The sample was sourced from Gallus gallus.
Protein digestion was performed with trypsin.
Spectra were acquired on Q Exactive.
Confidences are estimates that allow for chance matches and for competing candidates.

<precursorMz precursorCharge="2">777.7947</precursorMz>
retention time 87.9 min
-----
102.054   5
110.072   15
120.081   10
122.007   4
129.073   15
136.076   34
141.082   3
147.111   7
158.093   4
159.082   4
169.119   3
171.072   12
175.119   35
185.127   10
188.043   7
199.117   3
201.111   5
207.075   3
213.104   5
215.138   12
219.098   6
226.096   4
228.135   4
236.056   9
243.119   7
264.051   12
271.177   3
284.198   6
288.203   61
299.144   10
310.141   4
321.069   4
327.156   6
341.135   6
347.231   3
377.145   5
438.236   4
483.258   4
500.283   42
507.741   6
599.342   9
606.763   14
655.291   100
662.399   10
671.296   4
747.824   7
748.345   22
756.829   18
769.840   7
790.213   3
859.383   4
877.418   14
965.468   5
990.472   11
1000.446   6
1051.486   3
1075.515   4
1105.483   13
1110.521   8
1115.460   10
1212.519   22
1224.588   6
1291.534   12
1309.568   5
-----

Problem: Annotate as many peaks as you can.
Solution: {"102.054": "imm(E)", "158.093": "y1-NH3", "175.119": "y1", "236.056": "a2", "264.051": "b2", "271.177": "y2-NH3", "288.203": "y2", "321.069": "b3", "483.258": "y4-NH3", "500.283": "y4", "599.342": "y5", "748.345": "y6", "790.213": "b7-NH3", "859.383": "y7-NH3", "1105.483": "y9", "1291.534": "y11"}

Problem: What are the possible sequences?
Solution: NC[+45.9877]GEDNQC[+45.9877]VPDLR
Posterior probability: 0.99

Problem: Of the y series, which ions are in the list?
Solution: y1, y2, y4, y5, y6, y9 and y11.

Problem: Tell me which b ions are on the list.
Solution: b2 and b3.

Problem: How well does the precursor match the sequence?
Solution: From the calculated m/z, 777.7938, an error of +1.1 ppm follows.